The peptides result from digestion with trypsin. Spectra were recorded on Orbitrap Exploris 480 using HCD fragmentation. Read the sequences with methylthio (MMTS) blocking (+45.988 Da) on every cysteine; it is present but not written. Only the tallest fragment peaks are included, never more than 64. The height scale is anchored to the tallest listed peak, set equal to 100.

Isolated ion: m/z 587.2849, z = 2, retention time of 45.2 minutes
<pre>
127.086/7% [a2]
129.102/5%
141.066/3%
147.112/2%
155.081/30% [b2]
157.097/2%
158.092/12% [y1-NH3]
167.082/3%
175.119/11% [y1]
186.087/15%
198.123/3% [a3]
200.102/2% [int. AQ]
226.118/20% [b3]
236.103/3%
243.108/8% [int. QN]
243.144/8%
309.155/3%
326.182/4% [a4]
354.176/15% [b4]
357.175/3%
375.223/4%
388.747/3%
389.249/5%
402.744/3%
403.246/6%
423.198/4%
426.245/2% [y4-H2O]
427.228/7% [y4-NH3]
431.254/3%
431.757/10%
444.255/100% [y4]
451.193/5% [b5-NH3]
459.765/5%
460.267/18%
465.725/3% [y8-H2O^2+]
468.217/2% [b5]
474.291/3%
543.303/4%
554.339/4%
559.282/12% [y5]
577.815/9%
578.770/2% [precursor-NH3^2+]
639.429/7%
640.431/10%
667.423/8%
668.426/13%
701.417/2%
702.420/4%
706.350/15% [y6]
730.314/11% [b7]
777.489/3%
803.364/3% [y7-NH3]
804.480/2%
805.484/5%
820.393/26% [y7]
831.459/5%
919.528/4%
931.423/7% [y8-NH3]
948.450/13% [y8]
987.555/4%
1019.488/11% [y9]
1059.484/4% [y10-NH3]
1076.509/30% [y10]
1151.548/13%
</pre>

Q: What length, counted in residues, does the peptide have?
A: A total of 11 residues.

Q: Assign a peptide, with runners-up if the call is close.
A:
#1 PGAQNFDPTAR | almost certain